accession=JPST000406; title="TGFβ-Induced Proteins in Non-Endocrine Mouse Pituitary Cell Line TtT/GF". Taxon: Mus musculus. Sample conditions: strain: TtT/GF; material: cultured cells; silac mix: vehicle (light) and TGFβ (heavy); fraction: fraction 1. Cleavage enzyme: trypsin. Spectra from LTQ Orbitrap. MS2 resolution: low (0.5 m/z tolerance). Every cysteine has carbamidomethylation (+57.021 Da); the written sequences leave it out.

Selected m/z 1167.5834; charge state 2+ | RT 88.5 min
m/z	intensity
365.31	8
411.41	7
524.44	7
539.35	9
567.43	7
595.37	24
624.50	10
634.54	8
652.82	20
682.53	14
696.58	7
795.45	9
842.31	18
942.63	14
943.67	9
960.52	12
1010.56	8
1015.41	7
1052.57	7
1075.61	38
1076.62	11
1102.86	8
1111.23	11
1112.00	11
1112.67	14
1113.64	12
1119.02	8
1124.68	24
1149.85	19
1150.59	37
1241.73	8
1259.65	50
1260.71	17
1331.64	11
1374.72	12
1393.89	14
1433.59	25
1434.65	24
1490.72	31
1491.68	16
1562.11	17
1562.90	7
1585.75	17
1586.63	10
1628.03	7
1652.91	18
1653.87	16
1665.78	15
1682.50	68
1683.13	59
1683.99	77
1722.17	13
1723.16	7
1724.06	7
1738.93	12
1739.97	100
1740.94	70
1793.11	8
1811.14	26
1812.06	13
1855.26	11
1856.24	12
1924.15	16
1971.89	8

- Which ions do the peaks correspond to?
  y3 +DPK(+6.02)	365.31
y6 +SDD	682.53
y7 +L	795.45
y10 +GLF	1112.67
y11 +F	1259.65
y12 +D	1374.72
y14 +PN	1585.75
y15 +P	1682.50
y15++	842.31
y17 +AG	1811.14
y18 +L	1924.15
y21++ +PEA	1111.23
b4	411.41
b5 +L	524.44
b10	960.52
b11 +D	1075.61
b16	1652.91
y11-H2O	1241.73
y15-NH3	1665.78
b7-H2O	634.54
a6	567.43
a7	624.50
y5 or b6	595.37
y8 or b10-H2O	942.63
y16 or b17	1739.97
b11 M+1	1076.62
y10 M+1	1113.64
y11 M+1	1260.71
y14 M+1	1586.63
b16 M+1	1653.87
y17 M+1	1812.06

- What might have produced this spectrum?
  IPEALAGPPNDFGLFLSDDDPK(+6.02)
P(correct): 0.99
Also possible: n/a

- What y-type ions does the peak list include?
  y3, y6, y7, y10, y11, y12, y14, y15, y17, y18 and y21.

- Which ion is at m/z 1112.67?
  m/z 1112.67 is y10: the last 10 residues (GLFLSDDDPK), charge 1+.